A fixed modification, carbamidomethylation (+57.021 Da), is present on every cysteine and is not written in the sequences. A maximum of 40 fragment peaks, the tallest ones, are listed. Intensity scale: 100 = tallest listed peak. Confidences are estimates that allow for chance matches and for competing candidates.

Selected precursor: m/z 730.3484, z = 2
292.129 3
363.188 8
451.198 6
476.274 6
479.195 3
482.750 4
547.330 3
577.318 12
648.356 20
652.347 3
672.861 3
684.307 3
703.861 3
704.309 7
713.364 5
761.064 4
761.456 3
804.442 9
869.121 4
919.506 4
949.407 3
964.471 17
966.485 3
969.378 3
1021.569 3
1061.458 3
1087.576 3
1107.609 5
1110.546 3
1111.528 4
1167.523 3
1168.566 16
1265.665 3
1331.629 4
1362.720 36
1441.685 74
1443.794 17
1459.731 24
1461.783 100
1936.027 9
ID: QYGFCK[Formyl]ATLSEK
Certainty: 90%
Formula: C64H98N16O21S
Intensity explained: 23%
Bond coverage: 8 of 11
Protein match: Alpha-2-HS-glycoprotein (AHSG, P02765)
Protein positions: 226-237
Organism: Homo sapiens
Neutral mass: 1458.682 Da
Matched peaks:
ion	m/z
b2	292.13
y3	363.19
y4	476.27
b4-NH3	479.20
y5	577.32
y6	648.36
y7	804.44
y8	964.47
b10-NH3	1167.52
y10	1168.57
y11	1331.63

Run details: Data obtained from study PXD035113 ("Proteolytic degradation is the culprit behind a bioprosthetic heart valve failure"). The sample was sourced from Homo sapiens. Proteins were subjected to digestion with trypsin. Analysis was carried out on maXis.